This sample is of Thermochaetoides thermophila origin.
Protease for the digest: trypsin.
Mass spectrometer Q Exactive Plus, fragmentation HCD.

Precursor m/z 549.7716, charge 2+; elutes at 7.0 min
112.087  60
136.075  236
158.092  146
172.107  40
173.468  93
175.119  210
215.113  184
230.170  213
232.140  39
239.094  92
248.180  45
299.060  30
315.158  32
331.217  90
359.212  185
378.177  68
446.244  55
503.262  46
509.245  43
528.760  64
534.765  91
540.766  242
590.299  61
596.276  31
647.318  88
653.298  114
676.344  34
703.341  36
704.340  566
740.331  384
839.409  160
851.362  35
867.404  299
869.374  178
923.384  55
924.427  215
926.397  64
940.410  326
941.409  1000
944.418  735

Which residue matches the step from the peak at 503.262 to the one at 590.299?
The two peaks differ by 87.037; this matches serine (S), residue mass 87.032.

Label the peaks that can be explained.
- 704.34: b6
- 740.33: y8
- 867.40: b7
- 540.77: prec-H2O 2+
- 136.08: immonium Y
- 924.43: b8
- 230.17: cleaved tag
- 175.12: y1
- 359.21: b1
- 215.11: y2-NH3
- 839.41: a7
- 158.09: y1-NH3
- 653.30: y7
- 331.22: a1
- 647.32: b5
- 378.18: y3-NH3
- 590.30: b4
- 112.09: immonium R-NH3
- 446.24: b2
- 503.26: b3
- 509.25: y5
- 232.14: y2
- 676.34: a6
- 596.28: y6

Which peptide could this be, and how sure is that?
(+229.16)-ESGSGGYGR (very high)

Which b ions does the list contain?
b1, b2, b3, b4, b5, b6, b7 and b8.

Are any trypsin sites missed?
There are none.